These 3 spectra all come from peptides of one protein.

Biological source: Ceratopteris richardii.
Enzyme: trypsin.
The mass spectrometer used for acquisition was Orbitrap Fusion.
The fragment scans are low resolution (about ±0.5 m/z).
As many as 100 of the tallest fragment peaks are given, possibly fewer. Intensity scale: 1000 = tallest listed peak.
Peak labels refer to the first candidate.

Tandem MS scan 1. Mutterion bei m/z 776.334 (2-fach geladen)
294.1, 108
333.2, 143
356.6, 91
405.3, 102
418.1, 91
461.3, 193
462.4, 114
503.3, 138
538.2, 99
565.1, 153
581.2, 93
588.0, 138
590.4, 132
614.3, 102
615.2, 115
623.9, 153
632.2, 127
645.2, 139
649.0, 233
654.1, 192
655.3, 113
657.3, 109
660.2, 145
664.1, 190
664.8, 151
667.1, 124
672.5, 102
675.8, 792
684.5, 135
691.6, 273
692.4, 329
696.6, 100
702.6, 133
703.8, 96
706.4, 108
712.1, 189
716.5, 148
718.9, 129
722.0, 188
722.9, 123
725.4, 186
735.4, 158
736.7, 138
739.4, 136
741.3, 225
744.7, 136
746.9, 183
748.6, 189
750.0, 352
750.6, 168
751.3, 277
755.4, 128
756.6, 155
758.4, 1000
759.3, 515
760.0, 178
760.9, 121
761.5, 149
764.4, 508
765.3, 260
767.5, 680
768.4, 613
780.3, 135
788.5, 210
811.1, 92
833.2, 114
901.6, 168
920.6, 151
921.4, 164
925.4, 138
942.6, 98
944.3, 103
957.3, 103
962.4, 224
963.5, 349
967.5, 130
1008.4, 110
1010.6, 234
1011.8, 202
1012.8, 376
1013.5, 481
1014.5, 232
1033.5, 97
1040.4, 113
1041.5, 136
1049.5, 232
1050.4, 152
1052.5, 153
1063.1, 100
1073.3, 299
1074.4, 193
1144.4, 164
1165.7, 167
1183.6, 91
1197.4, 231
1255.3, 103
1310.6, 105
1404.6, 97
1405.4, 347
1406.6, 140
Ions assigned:
333.2 → y2 +WK
461.3 → y3 +Q
590.4 → y4 +E
691.6 → y5 +T
920.6 → y7 +DN
1049.5 → y8 +E
503.3 → b4
632.2 → b5 +E
962.4 → b8 +DNT
1405.4 → b11 +EQW
614.3 → b5-H2O
615.2 → b5-NH3
944.3 → b8-H2O
767.5 → parent-H2O++
1050.4 → y8 M+1
1406.6 → b11 M+1
Potential peptides:
- [Gln->pyro-Glu]-QLYDEDNTEQWK - very strong, 99%

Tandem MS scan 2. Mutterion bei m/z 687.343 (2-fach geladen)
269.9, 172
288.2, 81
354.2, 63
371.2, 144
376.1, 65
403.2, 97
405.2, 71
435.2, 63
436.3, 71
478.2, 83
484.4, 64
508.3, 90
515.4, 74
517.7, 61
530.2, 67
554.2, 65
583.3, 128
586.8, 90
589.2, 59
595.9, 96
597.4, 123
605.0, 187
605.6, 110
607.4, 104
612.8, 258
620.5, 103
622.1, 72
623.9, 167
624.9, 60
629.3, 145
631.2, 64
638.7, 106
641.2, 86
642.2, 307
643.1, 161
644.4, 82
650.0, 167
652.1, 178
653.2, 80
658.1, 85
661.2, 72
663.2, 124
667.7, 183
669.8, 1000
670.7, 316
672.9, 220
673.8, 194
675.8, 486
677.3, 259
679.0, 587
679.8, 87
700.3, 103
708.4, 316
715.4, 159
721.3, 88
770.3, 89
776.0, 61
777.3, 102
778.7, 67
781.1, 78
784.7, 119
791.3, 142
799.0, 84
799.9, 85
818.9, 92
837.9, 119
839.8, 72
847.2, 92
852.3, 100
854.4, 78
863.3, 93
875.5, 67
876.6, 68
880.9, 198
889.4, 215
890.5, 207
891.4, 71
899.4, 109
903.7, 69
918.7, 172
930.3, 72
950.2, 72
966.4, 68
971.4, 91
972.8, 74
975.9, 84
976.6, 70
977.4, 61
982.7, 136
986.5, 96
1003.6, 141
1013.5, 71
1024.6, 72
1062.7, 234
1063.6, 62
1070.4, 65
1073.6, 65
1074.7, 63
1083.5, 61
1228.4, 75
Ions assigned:
403.2 → y3 +NNR
589.2 → y4 +W
791.3 → y6 +SD
1003.6 → y8 +IV
371.2 → b4
484.4 → b5 +I
583.3 → b6 +V
971.4 → b9 +SDW
986.5 → y8-NH3
Potential peptides:
- AADIIVSDWNNR - very strong, 98%

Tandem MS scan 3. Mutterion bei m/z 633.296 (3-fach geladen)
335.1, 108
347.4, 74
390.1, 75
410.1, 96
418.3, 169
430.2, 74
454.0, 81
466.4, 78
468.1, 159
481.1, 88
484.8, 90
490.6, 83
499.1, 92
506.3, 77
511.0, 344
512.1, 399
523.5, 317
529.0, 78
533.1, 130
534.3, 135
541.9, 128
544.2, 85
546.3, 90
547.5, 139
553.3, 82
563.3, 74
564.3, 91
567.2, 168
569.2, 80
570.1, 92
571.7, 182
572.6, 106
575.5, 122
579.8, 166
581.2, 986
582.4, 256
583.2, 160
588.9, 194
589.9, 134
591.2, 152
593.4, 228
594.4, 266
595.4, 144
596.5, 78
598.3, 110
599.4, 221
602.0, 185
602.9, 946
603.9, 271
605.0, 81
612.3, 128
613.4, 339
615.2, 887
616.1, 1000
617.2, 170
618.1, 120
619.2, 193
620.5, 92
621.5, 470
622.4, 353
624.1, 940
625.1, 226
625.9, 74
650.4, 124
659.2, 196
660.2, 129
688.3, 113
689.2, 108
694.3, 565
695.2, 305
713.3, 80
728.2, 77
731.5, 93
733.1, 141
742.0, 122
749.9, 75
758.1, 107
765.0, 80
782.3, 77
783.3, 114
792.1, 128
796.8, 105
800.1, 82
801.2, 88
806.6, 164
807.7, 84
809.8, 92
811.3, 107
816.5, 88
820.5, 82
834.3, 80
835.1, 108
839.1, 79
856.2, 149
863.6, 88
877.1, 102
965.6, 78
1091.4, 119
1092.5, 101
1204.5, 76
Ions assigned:
418.3 → y3 +ENR
581.2 → y4 +Y
694.3 → y5 +I
541.9 → y8++ +M[Oxidation]QL
792.1 → y13++
430.2 → b3 +EWN
816.5 → b7
1091.4 → b9 +M[Oxidation]Q
546.3 → b9++
1204.5 → b10 +L
602.9 → b10++
659.2 → b11++ +I
563.3 → y4-H2O
612.3 → b5-H2O
728.2 → b6-NH3
582.4 → y4 M+1
695.2 → y5 M+1
1092.5 → b9 M+1
Potential peptides:
- EWNSIDAM[Oxidation]QLIYENR - very strong, 99%

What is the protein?
Pesticidal crystal protein domain-containing protein (KP509_17G043800, A0A8T2STV0).

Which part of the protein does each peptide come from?
AADIIVSDWNNR (12-23), QLYDEDNTEQWK (154-165), EWNSIDAMQLIYENR (341-355).

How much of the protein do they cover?
The coverage comes to 39 of 457 residues, or 9%.